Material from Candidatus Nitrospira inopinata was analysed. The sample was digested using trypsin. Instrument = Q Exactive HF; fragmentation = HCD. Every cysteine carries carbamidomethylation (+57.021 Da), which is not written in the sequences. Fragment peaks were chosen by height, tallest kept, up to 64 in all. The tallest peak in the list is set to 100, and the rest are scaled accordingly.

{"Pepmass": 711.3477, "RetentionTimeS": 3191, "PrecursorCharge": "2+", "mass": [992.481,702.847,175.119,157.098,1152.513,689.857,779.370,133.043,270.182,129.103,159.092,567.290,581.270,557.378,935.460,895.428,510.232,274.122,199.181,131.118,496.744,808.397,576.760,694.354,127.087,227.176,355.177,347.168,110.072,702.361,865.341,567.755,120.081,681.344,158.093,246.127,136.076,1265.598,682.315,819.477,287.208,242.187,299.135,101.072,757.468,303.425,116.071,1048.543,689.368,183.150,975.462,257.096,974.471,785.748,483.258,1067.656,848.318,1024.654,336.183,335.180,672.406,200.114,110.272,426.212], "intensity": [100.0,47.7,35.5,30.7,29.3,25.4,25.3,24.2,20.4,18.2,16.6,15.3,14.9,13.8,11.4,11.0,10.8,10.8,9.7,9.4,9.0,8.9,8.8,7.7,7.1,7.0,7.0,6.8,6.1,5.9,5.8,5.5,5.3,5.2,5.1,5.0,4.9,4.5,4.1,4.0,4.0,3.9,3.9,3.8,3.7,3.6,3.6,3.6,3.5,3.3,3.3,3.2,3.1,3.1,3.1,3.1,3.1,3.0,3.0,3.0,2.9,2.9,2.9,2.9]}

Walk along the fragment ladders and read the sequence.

The uncharged mass of the precursor at m/z 711.3477 (2+) is 1420.681 Da.

y ladder from the C-terminus, baseline water + proton = 19.018:
y1 175.119: +156.101 = R
y3 347.168: +172.049 = maybe D + G; order not shown
y4 510.232: +163.064 = Y
y5 581.270: +71.038 = A
y6 694.354: +113.084 = L/I
y7 808.397: +114.043 = N
y8 895.428: +87.031 = S
y9 992.481: +97.053 = P
y10 1152.513: +160.032 = C(+57.02)
y11 1265.598: +113.085 = L/I
From: last y ion; to: whole peptide (MH+); difference: 156.09 = maybe R, or G + V; order not shown

b ions read from the N-terminal end; the starting point is a proton (1.007):
b 157.098: +156.091 = maybe R, or G + V; order not shown
b 270.182: +113.084 = L/I

Together the steps give [156.091 Da]LCPSNLAY[172.049 Da]R, with each open stretch written as its mass. Mass does not tell L from I, so L stands for either.

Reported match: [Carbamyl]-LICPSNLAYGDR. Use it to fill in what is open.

[Carbamyl]-L weighs 156.090, for the gap of 156.091.
GD weighs 172.048, for the gap of 172.049.
Peptide mass: 1420.677 Da (calculated).

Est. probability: 85%
Identified fragments:
  129.103 a1
  133.043 Imm-C(cam)
  136.076 Imm-Y
  157.098 b1
  158.093 y1-NH3
  175.119 y1
  242.187 a2
  246.127 internal IC-CO
  270.182 b2
  274.122 internal IC
  299.135 internal PSN
  347.168 y3
  483.258 internal PSNLA
  496.744 y9++
  510.232 y4
  567.755 y10-H2O++
  576.760 y10++
  581.270 y5
  694.354 y6
  808.397 y7
  895.428 y8
  974.471 y9-H2O
  975.462 y9-NH3
  992.481 y9
  1152.513 y10
  1265.598 y11